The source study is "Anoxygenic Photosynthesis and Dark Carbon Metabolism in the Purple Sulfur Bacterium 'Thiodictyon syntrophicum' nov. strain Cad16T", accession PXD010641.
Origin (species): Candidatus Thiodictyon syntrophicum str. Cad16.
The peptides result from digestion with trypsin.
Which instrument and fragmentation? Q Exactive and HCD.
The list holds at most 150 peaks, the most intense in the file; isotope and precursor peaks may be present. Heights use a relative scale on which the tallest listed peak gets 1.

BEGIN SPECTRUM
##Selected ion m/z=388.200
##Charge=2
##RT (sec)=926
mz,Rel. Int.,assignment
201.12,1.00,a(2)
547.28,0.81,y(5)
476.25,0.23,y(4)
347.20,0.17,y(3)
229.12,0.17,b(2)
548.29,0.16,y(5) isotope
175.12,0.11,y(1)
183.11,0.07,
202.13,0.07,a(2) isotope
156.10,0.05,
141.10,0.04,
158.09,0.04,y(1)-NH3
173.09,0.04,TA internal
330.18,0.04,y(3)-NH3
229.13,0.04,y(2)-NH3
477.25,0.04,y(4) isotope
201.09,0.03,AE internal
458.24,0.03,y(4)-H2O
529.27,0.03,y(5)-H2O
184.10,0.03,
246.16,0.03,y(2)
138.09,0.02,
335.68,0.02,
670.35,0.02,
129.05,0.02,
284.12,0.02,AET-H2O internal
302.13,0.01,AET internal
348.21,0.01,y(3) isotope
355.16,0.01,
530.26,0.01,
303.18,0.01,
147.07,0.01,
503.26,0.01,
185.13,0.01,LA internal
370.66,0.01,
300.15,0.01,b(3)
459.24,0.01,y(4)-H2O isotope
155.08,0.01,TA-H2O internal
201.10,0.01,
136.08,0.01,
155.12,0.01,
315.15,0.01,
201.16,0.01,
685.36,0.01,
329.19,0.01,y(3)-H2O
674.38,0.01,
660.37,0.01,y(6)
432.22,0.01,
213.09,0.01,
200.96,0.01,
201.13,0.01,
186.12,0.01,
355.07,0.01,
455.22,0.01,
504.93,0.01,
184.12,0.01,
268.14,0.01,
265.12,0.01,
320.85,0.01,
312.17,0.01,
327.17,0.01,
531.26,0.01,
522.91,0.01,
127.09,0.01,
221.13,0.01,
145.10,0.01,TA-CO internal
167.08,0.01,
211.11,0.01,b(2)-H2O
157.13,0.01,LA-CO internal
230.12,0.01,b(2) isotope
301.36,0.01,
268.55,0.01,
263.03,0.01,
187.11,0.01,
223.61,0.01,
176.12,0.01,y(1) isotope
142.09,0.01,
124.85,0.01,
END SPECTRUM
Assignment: DLAETAR [high, 99%]
Modifications: none; Matched intensity: 87%; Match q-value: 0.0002; From protein: Thiazole synthase (thiG, A0A2K8U2L7); Measured neutral mass: 774.385 Da; Residues the ladder does not order: none